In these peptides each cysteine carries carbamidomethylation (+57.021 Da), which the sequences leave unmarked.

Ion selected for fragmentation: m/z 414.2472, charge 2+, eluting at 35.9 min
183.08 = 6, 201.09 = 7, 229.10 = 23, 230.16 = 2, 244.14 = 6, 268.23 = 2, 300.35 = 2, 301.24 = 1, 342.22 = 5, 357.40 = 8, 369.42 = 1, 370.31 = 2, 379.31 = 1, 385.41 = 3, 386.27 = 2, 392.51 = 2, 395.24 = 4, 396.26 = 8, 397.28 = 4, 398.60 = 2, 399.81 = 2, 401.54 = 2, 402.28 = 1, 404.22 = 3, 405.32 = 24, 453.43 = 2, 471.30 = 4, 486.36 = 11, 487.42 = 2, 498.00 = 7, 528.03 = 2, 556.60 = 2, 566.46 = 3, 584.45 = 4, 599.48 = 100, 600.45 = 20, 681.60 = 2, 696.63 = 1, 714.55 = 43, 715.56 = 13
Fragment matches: 201.09: a2, 229.10: b2, 244.14: y2, 342.22: b3, 357.40: y3, 405.32: prec-H2O^2+, 471.30: b4, 486.36: y4, 487.42: y4 13C, 566.46: b5-H2O, 584.45: b5, 599.48: y5, 600.45: y5 13C, 714.55: y6, 715.56: y6 13C
Candidate sequences:
1. IDLELPK 0.99
Modified residues: none
Formula: C38H66N8O12
Matched intensity: 81%
Bonds covered: 5 of 6
Measured neutral mass: 826.480 Da
Order taken from the database: P6-K7

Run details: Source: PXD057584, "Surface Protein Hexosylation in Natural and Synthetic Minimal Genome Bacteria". Species listed for the study: Mycoplasmoides genitalium G37 and Mycoplasma mycoides subsp. capri str. GM12. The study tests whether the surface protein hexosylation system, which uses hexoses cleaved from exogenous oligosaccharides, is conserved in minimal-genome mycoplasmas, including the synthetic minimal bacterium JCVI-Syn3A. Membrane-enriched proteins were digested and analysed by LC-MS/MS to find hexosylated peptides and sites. Sample details: strain: JCVI-Syn3A; material: membrane-enriched cell fraction; genotype: synthetic minimal genome; medium: SP4 medium with 3 mg/mL maltose; time: stationary phase; extract: trypsin/Lys-C digest, C18 cleanup. Digestion was done with trypsin. The instrument used was LTQ Orbitrap Velos Pro. Low-resolution MS/MS; allow 0.5 m/z on fragment masses.